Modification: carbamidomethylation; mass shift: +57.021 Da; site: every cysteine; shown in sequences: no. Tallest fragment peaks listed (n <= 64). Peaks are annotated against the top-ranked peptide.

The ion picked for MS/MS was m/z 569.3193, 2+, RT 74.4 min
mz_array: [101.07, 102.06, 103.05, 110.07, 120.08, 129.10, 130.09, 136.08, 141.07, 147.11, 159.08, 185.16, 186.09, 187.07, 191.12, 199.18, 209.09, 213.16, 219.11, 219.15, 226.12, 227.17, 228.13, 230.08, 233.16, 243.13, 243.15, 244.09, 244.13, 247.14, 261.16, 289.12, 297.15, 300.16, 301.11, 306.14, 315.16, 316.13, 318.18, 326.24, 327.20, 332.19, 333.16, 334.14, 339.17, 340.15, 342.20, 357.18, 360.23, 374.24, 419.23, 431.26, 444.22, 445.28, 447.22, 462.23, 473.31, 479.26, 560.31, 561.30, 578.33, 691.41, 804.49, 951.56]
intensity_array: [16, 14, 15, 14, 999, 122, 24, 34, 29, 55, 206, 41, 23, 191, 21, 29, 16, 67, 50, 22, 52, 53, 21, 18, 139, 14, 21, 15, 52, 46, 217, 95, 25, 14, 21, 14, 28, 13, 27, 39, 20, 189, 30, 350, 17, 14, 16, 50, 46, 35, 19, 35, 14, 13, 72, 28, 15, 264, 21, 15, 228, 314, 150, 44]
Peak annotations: 147.11 (y1 +K), 261.16 (y2 +N), 332.19 (y3 +A), 479.26 (y4 +F), 578.33 (y5 +V), 691.41 (y6 +L), 804.49 (y7 +L), 951.56 (y8 +F), 187.07 (b2 +DA), 334.14 (b3 +F), 447.22 (b4 +L), 560.31 (b5 +L), 129.10 (y1-H2O), 130.09 (y1-NH3), 243.15 (y2-H2O), 244.13 (y2-NH3), 315.16 (y3-NH3), 462.23 (y4-NH3), 561.30 (y5-NH3), 316.13 (b3-H2O), 159.08 (a2), 306.14 (a3), 419.23 (a4), 185.16 (int. LV-CO), 186.09 (int. AN), 191.12 (int. AF-CO), 199.18 (int. LL-CO), 213.16 (int. LV), 219.11 (int. AF), 219.15 (int. VF-CO), 227.17 (int. LL), 247.14 (int. VF), 318.18 (int. VFA), 326.24 (int. LLV), 333.16 (int. FAN), 360.23 (int. LVF), 374.24 (int. FLL), 431.26 (int. LVFA), 445.28 (int. AFLL), 473.31 (int. FLLV), 120.08 (imm F)
Peptide candidates:
1) DAFLLVFANK (prob. 99%)
Mods: none; Chemical formula: C55H84N12O14; Precursor error: +0.9 ppm; Backbone bonds with an ion: 8 of 9; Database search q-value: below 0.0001; From protein: ADP-ribosylation factor (LOC116306480, A0A6P8IYZ8); Position in protein: 118-127

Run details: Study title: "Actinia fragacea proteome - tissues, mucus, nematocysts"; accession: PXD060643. The material is from Actinia fragacea. The sample: material: nematocysts; extract: SDT buffer protein extract, trypsin digest. Digest: trypsin. Spectrometer: Q Exactive HF.